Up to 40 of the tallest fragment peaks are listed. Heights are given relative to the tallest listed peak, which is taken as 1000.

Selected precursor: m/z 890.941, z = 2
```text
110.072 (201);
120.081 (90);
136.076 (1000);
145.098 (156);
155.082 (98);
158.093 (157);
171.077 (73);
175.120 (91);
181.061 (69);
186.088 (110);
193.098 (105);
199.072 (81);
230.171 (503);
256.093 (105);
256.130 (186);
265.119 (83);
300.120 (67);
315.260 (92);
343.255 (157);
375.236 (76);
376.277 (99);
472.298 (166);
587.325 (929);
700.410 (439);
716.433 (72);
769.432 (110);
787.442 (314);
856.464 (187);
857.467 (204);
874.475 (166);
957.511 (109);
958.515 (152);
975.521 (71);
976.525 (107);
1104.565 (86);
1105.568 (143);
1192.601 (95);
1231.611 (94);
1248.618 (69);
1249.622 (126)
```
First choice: (+229.16)-LQ(+0.98)N(+0.98)ISC(+57.02)C(+57.02)PMASLR (confidence 90%)
Modified residues: a TMT 6/10/11-plex tag on the N-terminus, deamidation on Q2, deamidation on N3, carbamidomethylation on C6 and carbamidomethylation on C7
Monoisotopic mass: 1779.8521 Da
Peaks accounted for:
587.325	b3
230.171	tag ion
700.410	b4
787.442	b5
472.298	b2
158.093	y1-NH3
343.255	b1
769.432	b5-H2O
315.260	a1
175.120	y1
375.236	y3

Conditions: Organism(s): Mus musculus.